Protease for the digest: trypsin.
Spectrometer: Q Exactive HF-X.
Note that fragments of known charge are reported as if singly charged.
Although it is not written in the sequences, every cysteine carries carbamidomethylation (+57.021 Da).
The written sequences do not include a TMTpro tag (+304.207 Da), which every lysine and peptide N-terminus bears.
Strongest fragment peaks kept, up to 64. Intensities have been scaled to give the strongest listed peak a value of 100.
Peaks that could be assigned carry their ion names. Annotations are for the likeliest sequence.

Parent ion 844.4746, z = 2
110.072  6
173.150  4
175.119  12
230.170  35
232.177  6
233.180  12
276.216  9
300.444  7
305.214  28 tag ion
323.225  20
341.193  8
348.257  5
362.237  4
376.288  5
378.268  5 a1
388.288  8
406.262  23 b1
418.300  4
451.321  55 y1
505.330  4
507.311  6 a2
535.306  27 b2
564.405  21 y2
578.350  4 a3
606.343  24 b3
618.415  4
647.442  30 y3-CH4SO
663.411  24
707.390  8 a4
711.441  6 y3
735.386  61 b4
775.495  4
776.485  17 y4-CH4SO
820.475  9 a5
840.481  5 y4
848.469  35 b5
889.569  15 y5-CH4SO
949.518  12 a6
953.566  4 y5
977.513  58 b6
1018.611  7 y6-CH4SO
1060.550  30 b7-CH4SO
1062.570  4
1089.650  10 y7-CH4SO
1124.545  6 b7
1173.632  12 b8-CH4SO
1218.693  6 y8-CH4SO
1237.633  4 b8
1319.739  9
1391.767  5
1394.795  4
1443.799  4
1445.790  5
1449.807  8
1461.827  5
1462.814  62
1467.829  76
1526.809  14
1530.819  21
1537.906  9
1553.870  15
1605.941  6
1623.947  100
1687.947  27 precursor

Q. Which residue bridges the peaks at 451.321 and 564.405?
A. With a residue mass of 113.084, leucine or isoleucine (L/I) matches the gap of 113.084.

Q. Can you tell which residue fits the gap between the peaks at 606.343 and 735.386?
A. For a gap of 129.043, the match is glutamate (E), with residue mass 129.043.

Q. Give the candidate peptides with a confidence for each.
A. TEAELEM[Oxidation]LK
How sure: 0.99

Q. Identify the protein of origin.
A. Nesprin-2 (SYNE2, Q8WXH0), residues 6570 to 6578.